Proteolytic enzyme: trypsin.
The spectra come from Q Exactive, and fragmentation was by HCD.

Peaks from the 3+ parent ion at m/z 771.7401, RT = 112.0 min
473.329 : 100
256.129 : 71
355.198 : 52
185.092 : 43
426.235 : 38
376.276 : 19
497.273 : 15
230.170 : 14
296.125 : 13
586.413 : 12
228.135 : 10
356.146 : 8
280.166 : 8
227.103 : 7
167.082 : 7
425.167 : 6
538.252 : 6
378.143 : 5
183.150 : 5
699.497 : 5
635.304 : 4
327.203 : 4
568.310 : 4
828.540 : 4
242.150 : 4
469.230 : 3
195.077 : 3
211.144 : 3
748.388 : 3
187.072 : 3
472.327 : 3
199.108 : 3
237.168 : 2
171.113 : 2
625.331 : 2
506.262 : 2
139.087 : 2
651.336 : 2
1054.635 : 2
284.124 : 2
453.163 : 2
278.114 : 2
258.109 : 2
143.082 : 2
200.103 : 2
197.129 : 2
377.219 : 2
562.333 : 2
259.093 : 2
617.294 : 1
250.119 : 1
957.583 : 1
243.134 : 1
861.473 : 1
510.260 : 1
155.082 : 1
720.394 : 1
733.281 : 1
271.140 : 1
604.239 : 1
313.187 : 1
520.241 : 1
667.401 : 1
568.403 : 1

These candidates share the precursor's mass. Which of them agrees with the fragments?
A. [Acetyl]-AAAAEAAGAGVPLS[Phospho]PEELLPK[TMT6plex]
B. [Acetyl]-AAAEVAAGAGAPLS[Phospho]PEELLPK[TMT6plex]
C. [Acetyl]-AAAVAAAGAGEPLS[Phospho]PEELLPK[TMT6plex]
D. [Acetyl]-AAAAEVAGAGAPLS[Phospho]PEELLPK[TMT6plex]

Answer C: [Acetyl]-AAAVAAAGAGEPLS[Phospho]PEELLPK[TMT6plex]. Matching b and y ions: 10 for A, 10 for B, 15 for C and 10 for D.

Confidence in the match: 0.99
Assigned peaks: 376.276: y1; 473.329: y2; 237.168: y2++; 586.413: y3; 699.497: y4; 828.540: y5; 957.583: y6; 1054.635: y7; 185.092: b2; 256.129: b3; 355.198: b4; 426.235: b5; 497.273: b6; 568.310: b7; 625.331: b8; 568.403: y3-H2O; 562.333: y8-H3PO4++; 667.401: y10-H3PO4++; 167.082: b2-H2O; 228.135: a3; 327.203: a4; 143.082: int. AA; 171.113: int. AV; 183.150: int. PL-CO; 187.072: int. GE; 199.108: int. EP-CO; 200.103: int. AAG; 211.144: int. PL; 227.103: int. EP; 242.150: int. AAV; 243.134: int. EL; 258.109: int. AGE; 259.093: int. EE; 271.140: int. AAAG; 284.124: int. GEP; 313.187: int. AAVA; 356.146: int. PEE; 378.143: int. PLS[Phospho]; 469.230: int. PEEL; 604.239: int. PLS[Phospho]PE; 733.281: int. PLS[Phospho]PEE; 230.170: tag ion